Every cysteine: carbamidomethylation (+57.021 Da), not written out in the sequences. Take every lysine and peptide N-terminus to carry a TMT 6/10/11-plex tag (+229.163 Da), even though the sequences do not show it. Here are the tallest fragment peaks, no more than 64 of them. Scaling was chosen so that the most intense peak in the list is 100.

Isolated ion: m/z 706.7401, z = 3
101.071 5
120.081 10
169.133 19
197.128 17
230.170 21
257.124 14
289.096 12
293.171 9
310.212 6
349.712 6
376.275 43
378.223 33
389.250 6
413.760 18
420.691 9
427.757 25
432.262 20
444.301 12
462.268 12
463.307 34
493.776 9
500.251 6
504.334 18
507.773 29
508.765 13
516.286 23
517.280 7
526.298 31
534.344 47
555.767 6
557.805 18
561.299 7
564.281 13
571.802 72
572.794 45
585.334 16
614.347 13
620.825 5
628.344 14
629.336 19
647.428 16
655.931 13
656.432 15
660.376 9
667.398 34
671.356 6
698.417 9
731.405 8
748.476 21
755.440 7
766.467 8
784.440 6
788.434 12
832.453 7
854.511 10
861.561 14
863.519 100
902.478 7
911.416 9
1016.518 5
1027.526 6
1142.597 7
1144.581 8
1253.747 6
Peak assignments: 863.519 y5; 571.802 b8^2; 376.275 y1; 667.398 y3; 378.223 b5^2; 507.773 b7^2; 427.757 b6^2; 230.170 intact tag; 432.262 y5^2; 169.133 int(PV-28); 504.334 y2; 197.128 int(PV); 585.334 b3; 628.344 b9^2; 289.096 int(CQ); 854.511 b6; 120.081 immonium F; 698.417 b4; 293.171 b3^2; 766.467 y4; 755.440 b5; 1142.597 b8; 310.212 int(IPV); 349.712 b4^2; 101.071 immonium Q
Sequence: AFHLGVCQIPVYQK (confident)
Modifications: only the fixed ones
Elemental formula: C93[13C]8H158N22[15N]2O23S
Matched intensity: 51%
Likely also present: AYM[Oxidation]NDALEMTGLGDTIR [z=3] - 389.250 y3; 561.299 y5; 731.405 y7; 832.453 y8; 911.416 b6

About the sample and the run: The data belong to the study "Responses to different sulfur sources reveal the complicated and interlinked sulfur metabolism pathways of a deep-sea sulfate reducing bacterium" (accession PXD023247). Organism(s): Oceanidesulfovibrio marinus. Recorded for this sample: run type: fraction series; strain: CS1; material: cells. The enzyme used for digestion was trypsin. Note that the data were acquired on Q Exactive Plus with HCD fragmentation.